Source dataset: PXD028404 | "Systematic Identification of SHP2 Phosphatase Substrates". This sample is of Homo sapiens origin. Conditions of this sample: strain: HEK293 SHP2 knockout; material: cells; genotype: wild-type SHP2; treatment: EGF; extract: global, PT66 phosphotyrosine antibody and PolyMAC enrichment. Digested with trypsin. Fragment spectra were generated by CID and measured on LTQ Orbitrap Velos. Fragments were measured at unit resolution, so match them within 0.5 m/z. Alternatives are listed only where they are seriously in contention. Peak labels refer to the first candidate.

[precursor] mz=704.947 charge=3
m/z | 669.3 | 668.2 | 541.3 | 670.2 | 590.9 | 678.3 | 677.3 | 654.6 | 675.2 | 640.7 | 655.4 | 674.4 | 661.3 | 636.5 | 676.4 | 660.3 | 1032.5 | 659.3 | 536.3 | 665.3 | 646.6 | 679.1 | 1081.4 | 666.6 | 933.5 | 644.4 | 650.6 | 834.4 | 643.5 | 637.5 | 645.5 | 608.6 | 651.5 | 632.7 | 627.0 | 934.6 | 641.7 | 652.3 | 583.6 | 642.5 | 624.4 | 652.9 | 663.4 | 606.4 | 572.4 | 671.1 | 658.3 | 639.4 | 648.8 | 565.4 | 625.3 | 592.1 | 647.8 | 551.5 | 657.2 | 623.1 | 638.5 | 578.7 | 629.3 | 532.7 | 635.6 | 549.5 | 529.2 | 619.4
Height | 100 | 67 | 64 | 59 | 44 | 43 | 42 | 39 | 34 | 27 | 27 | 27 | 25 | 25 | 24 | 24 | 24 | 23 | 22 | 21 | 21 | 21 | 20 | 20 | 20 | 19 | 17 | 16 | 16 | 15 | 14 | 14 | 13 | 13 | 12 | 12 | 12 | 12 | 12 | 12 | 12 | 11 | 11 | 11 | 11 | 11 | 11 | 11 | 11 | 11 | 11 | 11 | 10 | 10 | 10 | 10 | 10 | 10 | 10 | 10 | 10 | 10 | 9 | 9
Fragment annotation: {"y8^2": 541.3, "y4": 565.4, "y9^2": 590.9, "y5": 636.5, "y10^2": 640.7, "b7": 834.4, "b8": 933.5, "b8 M+1": 934.6, "b9": 1032.5, "y8": 1081.4}
Sequence: TDM[Oxidation]DNQIVVSDY[Phospho]AQM[Oxidation]DR
Estimated confidence: 65%
Could also be: TDM[Oxidation]DNQIVVS[Phospho]DYAQM[Oxidation]DR (25%)
Same sequence; the site is what is uncertain.